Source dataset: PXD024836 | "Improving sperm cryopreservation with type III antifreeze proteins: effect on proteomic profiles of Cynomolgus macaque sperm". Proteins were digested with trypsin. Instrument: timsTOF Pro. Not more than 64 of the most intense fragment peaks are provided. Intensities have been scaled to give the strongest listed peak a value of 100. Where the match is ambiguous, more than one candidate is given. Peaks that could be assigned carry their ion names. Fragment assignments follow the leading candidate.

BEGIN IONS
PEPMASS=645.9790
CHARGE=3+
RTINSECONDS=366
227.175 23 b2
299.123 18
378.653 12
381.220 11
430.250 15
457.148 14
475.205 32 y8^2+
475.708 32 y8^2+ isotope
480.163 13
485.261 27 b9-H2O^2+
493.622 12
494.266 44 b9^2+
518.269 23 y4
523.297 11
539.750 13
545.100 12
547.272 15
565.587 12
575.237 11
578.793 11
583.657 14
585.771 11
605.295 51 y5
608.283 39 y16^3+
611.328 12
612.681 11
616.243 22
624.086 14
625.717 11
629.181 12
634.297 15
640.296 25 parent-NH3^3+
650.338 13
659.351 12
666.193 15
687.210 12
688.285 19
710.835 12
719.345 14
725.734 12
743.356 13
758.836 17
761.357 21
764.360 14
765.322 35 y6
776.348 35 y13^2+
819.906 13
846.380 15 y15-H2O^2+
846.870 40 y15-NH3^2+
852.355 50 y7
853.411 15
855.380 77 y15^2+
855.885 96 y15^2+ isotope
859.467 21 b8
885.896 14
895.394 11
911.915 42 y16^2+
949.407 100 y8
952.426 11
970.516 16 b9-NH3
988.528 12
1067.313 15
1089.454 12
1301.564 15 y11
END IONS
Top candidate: LLGTHLHSQPSC[Carbamidomethyl]SQQSR (almost certain, 99%)
Mods: carbamidomethylation on C12; Matched intensity: 59%; Cleavages seen: 10 of 16; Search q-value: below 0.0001; Neutral mass: 1934.915 Da; Order not fixed by the main ion series: G3-T4, H5-L6, H7-S8, Q14-R17